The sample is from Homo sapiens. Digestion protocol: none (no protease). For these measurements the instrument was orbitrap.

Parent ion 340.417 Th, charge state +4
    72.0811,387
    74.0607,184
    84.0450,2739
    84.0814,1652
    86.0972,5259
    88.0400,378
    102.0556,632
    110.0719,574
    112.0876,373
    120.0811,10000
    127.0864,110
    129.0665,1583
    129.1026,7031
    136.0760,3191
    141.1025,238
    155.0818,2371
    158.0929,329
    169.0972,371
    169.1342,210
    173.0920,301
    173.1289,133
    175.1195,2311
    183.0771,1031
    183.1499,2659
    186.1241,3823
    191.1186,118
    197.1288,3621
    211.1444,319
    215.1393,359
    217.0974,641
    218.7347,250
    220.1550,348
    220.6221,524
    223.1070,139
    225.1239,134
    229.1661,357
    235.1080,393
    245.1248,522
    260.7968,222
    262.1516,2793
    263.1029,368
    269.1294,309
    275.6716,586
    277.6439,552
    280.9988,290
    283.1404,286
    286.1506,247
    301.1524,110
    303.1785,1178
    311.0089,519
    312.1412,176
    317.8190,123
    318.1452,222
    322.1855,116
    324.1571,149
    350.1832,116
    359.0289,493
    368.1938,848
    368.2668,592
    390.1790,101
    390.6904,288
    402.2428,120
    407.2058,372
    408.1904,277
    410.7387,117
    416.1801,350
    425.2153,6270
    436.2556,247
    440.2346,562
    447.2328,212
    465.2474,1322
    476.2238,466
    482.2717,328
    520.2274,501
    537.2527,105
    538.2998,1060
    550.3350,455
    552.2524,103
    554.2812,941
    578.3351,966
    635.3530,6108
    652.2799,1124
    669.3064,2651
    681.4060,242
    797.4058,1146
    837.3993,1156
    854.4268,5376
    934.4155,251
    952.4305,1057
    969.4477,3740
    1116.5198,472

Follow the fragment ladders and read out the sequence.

Precursor: m/z 340.417; charge: 4+; neutral mass: 1357.639 Da.

y ions: C-terminus first, starting mass water plus a proton (19.018):
y1 175.1195: +156.1017 = R
y2 303.1785: +128.0590 = Q
y3 440.2346: +137.0561 = H
y4 554.2812: +114.0466 = N
y5 669.3064: +115.0252 = D
y6 797.4058: +128.0994 = K
y7 854.4268: +57.0210 = G
y8 969.4477: +115.0209 = D
y9 1116.5198: +147.0721 = F
Gap from the last y ion to MH+: 242.13 = maybe E + L/I, or K + N; order not shown

Result: (242.13 Da)FDGKDNHQR, incomplete where a mass is shown.

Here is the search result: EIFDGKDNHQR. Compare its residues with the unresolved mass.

242.13 = EI (calculated 242.127)
The peptide's calculated mass is 1357.637 Da.

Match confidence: secure, 99%
Peak labels: imm F at 120.0811; y7 at 854.4268; imm L/I at 86.0972; int(GK) at 186.1241; y8 at 969.4477; imm E-H2O at 84.0450; y5 at 669.3064; y1 at 175.1195; imm K-NH3 at 84.0814; y2 at 303.1785; y7-NH3 at 837.3993; y6 at 797.4058; y5-NH3 at 652.2799; y8-NH3 at 952.4305; y4 at 554.2812; a1 at 102.0556; imm H at 110.0719; y3 at 440.2346; y4 2+ at 277.6439; y3 2+ at 220.6221; b9-NH3 2+ at 520.2274; y9 at 1116.5198; y8-H2O 2+ at 476.2238; int(FD-CO) at 235.1080; imm D at 88.0400; imm R-NH3 at 112.0876; int(FD) at 263.1029; a2 at 215.1393; int(DGKD) at 416.1801; y1-NH3 at 158.0929; y4-NH3 2+ at 269.1294; y6-NH3 2+ at 390.6904; y2-NH3 at 286.1506; b2-H2O at 225.1239; int(DGK) at 301.1524; y4-NH3 at 537.2527